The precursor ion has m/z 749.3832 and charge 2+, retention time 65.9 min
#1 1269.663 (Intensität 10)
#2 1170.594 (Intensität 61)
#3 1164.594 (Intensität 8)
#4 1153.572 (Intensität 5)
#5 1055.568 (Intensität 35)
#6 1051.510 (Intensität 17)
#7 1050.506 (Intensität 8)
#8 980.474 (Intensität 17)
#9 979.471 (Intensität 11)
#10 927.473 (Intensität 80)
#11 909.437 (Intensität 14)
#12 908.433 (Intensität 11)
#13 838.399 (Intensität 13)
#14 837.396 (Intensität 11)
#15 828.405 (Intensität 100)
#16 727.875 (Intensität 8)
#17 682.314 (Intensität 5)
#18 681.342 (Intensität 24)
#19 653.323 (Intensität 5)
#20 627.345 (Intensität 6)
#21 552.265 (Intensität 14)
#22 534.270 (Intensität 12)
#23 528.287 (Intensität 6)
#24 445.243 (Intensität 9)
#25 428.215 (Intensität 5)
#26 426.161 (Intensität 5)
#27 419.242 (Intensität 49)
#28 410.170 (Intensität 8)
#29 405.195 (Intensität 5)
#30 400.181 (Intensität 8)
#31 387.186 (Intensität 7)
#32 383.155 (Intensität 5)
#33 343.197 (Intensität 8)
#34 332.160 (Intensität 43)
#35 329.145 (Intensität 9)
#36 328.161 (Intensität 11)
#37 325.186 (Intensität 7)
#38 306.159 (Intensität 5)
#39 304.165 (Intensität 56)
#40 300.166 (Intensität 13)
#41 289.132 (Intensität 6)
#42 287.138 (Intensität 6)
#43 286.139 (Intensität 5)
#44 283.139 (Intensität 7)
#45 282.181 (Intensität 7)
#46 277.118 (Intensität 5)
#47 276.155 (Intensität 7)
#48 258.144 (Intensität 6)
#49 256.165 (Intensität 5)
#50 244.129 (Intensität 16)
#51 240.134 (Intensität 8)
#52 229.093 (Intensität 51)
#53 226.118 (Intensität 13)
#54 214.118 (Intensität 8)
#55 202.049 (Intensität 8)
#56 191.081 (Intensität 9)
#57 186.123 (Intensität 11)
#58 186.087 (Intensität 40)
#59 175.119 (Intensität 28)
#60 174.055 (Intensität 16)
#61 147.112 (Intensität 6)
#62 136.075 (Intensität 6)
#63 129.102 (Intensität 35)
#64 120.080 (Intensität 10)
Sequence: (carb)-ANVDKVFFDLMR
Conf.: 0.99
Molecular formula: C67H104N18O19S
Precursor mass error: +4.8 ppm
Intensity explained: 55%
Cleavages seen: 10 of 11
Ions assigned: 120.08 = imm. F, 175.12 = y1+, 186.12 = internal NV-CO, 214.12 = internal NV, 229.09 = b2+, 244.13 = internal DK, 289.13 = y2-NH3+, 300.17 = a3+, 306.16 = y2+, 328.16 = b3+, 329.15 = internal NVD, 343.20 = internal VDK, 410.17 = internal FFD, 419.24 = y3+, 426.16 = b4-NH3+, 528.29 = y8++, 534.27 = y4+, 653.32 = b6-NH3+, 681.34 = y5+, 828.41 = y6+, 927.47 = y7+, 1055.57 = y8+, 1153.57 = y9-NH3+, 1170.59 = y9+, 1269.66 = y10+

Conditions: The material is from Homo sapiens. The sample: clinical group: histologically normal; time: fetal; material: testis; extract: basic reversed-phase peptide fractionation; method: basic reversed-phase fractionation, LTQ Orbitrap Elite; fraction: 14. Cleaved with trypsin. The fragments were produced by HCD.